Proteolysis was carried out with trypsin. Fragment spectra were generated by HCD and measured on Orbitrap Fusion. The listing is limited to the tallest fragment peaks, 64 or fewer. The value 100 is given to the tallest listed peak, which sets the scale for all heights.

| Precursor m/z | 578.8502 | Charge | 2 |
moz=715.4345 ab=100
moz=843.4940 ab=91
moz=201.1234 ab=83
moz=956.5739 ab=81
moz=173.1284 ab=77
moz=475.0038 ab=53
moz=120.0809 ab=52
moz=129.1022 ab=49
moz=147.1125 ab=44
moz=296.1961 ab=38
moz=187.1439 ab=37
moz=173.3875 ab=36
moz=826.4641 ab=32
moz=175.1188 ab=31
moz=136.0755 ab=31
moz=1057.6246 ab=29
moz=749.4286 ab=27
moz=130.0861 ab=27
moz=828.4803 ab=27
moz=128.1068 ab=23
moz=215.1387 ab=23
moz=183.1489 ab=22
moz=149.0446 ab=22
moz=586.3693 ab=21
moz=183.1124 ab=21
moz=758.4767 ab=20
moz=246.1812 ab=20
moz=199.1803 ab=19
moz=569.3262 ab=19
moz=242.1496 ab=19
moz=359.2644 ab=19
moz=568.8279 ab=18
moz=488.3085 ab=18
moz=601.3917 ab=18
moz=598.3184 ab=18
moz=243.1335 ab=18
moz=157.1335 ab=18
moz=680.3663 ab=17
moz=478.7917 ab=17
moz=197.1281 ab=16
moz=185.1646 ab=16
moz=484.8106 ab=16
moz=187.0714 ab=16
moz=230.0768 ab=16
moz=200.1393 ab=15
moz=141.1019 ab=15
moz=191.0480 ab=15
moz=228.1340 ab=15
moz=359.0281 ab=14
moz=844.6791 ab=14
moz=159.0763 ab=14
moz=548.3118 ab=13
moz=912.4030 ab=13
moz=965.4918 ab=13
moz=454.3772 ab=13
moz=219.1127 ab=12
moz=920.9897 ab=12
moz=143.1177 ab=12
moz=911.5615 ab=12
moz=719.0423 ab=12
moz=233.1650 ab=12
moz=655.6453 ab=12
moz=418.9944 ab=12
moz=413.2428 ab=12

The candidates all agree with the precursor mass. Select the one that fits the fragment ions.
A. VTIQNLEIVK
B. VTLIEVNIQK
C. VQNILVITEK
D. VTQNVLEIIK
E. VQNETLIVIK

VTIQNLEIVK, option A.

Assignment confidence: very high
What each peak is: y6 at 715.4345 | y7 at 843.4940 | b2 at 201.1234 | y8 at 956.5739 | a2 at 173.1284 | y1-H2O at 129.1022 | y1 at 147.1125 | b3-H2O at 296.1961 | internal TI-CO at 187.1439 | y7-NH3 at 826.4641 | y9 at 1057.6246 | y1-NH3 at 130.0861 | internal TI at 215.1387 | b2-H2O at 183.1124 | y2 at 246.1812 | internal IQ at 242.1496 | y3 at 359.2644 | y4 at 488.3085 | y5 at 601.3917 | internal LE at 243.1335 | y8++ at 478.7917 | internal TI-H2O at 197.1281 | internal NL-CO at 200.1393 | internal NL at 228.1340 | y7-H2O++ at 413.2428